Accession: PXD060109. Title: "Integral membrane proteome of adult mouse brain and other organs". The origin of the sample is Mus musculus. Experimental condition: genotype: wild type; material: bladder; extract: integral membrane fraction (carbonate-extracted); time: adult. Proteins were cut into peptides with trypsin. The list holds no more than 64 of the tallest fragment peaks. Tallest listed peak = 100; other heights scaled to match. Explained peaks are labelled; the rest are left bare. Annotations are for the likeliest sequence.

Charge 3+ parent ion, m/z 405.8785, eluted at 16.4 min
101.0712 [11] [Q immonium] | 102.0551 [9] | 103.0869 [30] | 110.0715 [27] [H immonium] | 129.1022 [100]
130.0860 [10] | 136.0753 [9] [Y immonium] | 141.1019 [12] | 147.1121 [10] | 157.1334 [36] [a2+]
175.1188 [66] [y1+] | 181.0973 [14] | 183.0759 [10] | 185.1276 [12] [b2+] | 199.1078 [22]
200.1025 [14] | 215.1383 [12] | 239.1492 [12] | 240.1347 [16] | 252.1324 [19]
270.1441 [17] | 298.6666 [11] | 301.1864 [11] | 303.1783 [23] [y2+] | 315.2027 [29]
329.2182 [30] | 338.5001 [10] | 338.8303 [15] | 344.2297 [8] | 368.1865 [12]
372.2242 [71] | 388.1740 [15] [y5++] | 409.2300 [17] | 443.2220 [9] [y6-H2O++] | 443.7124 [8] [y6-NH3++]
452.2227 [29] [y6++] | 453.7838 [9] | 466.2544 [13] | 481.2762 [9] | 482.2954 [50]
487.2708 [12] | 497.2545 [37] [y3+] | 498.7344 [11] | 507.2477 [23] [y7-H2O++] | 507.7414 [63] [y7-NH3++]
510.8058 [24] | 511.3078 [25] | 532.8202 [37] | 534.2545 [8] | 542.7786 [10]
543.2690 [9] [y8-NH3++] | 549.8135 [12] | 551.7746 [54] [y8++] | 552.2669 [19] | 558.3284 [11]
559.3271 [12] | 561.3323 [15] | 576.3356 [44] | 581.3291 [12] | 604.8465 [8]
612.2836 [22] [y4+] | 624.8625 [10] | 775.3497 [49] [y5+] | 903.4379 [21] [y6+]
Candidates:
* LAQKYDH(cam)QR (confidence 90%)
Mods: carbamidomethylation on H7
Chemical formula: C52H82N18O16
Cleavages seen: 8 of 8
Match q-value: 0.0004
Protein match: Calponin-1 (Cnn1, Q08091)
Measured neutral mass: 1214.614 Da
Stretches of unproven order: none